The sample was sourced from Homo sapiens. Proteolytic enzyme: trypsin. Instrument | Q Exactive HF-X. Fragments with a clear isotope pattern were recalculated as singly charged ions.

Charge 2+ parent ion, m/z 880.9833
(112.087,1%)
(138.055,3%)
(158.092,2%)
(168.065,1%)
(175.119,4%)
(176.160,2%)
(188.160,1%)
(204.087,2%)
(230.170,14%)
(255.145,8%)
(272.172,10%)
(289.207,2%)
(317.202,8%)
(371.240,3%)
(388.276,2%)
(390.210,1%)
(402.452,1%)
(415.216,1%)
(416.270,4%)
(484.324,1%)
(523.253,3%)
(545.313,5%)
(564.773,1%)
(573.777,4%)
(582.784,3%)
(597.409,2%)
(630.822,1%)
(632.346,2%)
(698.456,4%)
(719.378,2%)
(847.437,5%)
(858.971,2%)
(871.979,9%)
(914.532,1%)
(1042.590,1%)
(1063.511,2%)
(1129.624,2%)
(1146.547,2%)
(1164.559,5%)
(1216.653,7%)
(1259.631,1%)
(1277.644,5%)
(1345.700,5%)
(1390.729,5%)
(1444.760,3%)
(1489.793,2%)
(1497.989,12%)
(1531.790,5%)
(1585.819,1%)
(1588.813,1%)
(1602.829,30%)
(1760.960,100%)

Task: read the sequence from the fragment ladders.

With a charge of 2+, the precursor at m/z 880.9833 amounts to 1759.952 Da as a neutral molecule.

Beginning at water plus a proton (19.018), read the y ions from the C-terminus:
y1 175.119: +156.101 = R
y2 272.172: +97.053 = P
y3 371.240: +99.068 = V
y4 484.324: +113.084 = L/I
y5 597.409: +113.085 = L/I
y6 698.456: +101.047 = T
y8 914.532: +216.076 = a gap consistent with D + T, or E + S
y9 1042.590: +128.058 = Q
y10 1129.624: +87.034 = S
y11 1216.653: +87.029 = S
y12 1345.700: +129.047 = E
y13 1444.760: +99.060 = V
From the end of the y ladder to the whole peptide (MH+): 316.20 = S with the terminal +229.16

For the b series, read from the N-terminus and start from a proton (1.007):
b1 317.202: +316.195 = S with the terminal +229.16
b2 416.270: +99.068 = V
b3 545.313: +129.043 = E
b4 632.346: +87.033 = S
b5 719.378: +87.032 = S
b6 847.437: +128.059 = Q
b8 1063.511: +216.074 = a gap consistent with D + T, or E + S
b9 1164.559: +101.048 = T
b10 1277.644: +113.085 = L/I
b11 1390.729: +113.085 = L/I
b12 1489.793: +99.064 = V
From the last b ion to the whole peptide (MH+, less water): 253.16 = a gap consistent with P + R

These singly charged ions give only part of the sequence: [+229.1629]-SVESSQ[216.074]TLLVPR. L stands for leucine or isoleucine, which have the same mass.

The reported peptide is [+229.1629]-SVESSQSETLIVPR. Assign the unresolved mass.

The gap of 216.074 is SE, calculated 216.075.
Peptide mass: 1759.952 Da (calculated).

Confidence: confident
Assignments:
112.087,imm. R-17
158.092,y1-17
175.119,y1
230.170,intact tag
255.145,y2-17
272.172,y2
289.207,a1
317.202,b1
371.240,y3
388.276,a2
416.270,b2
484.324,y4
545.313,b3
597.409,y5
632.346,b4
698.456,y6
719.378,b5
847.437,b6
871.979,parent-18^2+
914.532,y8
1042.590,y9
1063.511,b8
1129.624,y10
1146.547,b9-18
1164.559,b9
1216.653,y11
1259.631,b10-18
1277.644,b10
1345.700,y12
1390.729,b11
1444.760,y13
1489.793,b12
1760.960,parent